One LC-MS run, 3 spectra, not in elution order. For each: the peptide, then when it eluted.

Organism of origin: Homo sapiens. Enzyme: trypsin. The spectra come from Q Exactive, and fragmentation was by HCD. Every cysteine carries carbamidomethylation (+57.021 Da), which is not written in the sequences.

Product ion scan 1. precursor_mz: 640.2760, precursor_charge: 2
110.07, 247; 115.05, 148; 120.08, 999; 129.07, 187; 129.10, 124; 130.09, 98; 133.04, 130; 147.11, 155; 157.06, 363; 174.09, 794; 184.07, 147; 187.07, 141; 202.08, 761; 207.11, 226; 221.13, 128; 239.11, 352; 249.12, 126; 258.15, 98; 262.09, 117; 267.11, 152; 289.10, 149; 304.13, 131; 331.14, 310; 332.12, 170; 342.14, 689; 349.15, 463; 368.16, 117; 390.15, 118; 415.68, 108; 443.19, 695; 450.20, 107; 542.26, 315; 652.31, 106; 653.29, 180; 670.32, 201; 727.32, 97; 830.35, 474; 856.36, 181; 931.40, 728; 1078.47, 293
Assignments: {"342.14": "y3 +HEG", "443.19": "y4 +T", "542.26": "y5 +V", "670.32": "y6 +Q", "830.35": "y7 +C", "415.68": "y7^2+", "931.40": "y8 +T", "1078.47": "y9 +F", "202.08": "b2 +NS", "349.15": "b3 +F", "450.20": "b4 +T", "187.07": "y2-18", "652.31": "y6-18", "653.29": "y6-17", "184.07": "b2-18", "331.14": "b3-18", "332.12": "b3-17", "174.09": "a2", "221.13": "FT-28 internal", "239.11": "TH internal", "249.12": "FT internal", "262.09": "TC internal", "267.11": "HE internal", "289.10": "CQ internal", "368.16": "THE internal", "390.15": "TCQ internal", "110.07": "immonium H", "120.08": "immonium F", "133.04": "immonium C(cam)"}
Match: NSFTCQVTHEG, 99%
Recorded at 25.9 min

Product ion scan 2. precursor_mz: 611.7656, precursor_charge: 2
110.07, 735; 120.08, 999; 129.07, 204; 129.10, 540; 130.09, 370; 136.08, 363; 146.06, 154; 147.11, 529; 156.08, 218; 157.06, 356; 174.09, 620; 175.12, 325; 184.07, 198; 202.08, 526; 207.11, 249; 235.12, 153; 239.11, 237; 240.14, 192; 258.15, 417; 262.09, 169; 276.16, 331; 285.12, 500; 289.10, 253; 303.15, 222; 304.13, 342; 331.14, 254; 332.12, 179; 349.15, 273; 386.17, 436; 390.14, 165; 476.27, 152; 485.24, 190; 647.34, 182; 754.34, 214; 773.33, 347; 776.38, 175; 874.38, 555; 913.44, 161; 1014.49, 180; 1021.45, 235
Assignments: {"285.12": "y2 +HE", "386.17": "y3 +T", "485.24": "y4 +V", "773.33": "y6 +CQ", "874.38": "y7 +T", "1021.45": "y8 +F", "202.08": "b2 +NS", "349.15": "b3 +F", "184.07": "b2-18", "331.14": "b3-18", "332.12": "b3-17", "174.09": "a2", "239.11": "TH internal", "262.09": "TC internal", "289.10": "CQ internal", "390.14": "TCQ internal", "110.07": "immonium H", "120.08": "immonium F"}
Match: NSFTCQVTHE, 99%
Recorded at 25.9 min

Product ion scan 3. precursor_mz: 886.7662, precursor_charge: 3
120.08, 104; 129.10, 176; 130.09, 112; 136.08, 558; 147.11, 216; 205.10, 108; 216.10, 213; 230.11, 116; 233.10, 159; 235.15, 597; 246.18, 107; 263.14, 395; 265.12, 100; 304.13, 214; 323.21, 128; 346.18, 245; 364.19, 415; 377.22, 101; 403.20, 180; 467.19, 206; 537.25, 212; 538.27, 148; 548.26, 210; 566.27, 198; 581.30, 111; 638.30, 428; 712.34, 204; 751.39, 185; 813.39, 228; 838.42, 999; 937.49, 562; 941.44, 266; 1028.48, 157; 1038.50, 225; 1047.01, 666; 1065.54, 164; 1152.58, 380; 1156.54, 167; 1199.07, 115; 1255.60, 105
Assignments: {"147.11": "y1 +K", "246.18": "y2 +V", "377.22": "y3 +M", "537.25": "y4 +C", "638.30": "y5 +T", "751.39": "y6 +I", "838.42": "y7 +S", "937.49": "y8 +V", "1065.54": "y9 +Q", "1152.58": "y10 +S", "1047.01": "y18^2+", "263.14": "b2 +VY", "364.19": "b3 +T", "566.27": "b5 +MA", "129.10": "y1-18", "130.09": "y1-17", "941.44": "y16-17^2+", "1038.50": "y18-17^2+", "346.18": "b3-18", "548.26": "b5-18", "235.15": "a2", "205.10": "TM-28 internal", "216.10": "QS internal", "230.11": "TQ internal", "233.10": "TM internal", "265.12": "YT internal", "304.13": "TMA internal", "323.21": "PPK internal", "467.19": "YTMA internal", "581.30": "PPKEE internal", "712.34": "PPKEEM internal", "136.08": "immonium Y"}
Match: VYTMAPPKEEMTQSQVSITCMVK, 99%
Recorded at 50.2 min